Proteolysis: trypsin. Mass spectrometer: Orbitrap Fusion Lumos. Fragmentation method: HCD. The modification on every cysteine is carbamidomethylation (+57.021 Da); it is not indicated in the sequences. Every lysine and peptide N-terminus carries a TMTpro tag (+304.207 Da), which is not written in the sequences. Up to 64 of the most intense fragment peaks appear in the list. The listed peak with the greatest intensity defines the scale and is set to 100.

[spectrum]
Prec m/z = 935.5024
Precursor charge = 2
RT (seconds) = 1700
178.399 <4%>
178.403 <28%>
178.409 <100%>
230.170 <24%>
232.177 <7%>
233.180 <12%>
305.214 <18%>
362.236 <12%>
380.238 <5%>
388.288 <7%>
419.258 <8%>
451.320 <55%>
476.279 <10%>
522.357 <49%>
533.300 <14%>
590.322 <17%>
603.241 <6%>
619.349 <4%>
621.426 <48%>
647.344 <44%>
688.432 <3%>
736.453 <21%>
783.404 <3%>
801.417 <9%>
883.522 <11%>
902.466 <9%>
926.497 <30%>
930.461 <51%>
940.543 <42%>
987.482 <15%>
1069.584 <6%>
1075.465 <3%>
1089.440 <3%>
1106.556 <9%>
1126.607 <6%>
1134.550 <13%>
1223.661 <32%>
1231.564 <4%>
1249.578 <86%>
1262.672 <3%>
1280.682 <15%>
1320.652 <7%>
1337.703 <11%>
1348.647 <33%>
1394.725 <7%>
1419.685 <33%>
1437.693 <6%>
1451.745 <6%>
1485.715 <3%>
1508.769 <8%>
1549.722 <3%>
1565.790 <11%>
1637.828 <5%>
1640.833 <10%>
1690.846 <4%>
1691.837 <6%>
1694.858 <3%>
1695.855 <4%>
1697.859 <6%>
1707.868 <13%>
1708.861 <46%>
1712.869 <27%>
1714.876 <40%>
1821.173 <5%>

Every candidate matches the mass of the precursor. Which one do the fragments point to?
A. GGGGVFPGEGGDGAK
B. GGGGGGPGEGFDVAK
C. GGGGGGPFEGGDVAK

Choice B (GGGGGGPGEGFDVAK). Series b and y, matched ions: 12 for A, 27 for B and 21 for C.

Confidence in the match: 99%
Peak identities: 451.320 y1; 522.357 y2; 621.426 y3; 736.453 y4; 883.522 y5; 940.543 y6; 1069.584 y7; 1126.607 y8; 1223.661 y9; 1280.682 y10; 1337.703 y11; 1394.725 y12; 1451.745 y13; 1508.769 y14; 362.236 b1; 419.258 b2; 476.279 b3; 533.300 b4; 590.322 b5; 647.344 b6; 801.417 b8; 930.461 b9; 987.482 b10; 1134.550 b11; 1249.578 b12; 1348.647 b13; 1419.685 b14; 1262.672 y10-H2O; 783.404 b8-H2O; 1231.564 b12-H2O; 619.349 a6; 902.466 a9; 1106.556 a11; 1320.652 a13; 926.497 p-H2O^2; 603.241 internal-PGEGFD; 305.214 whole tag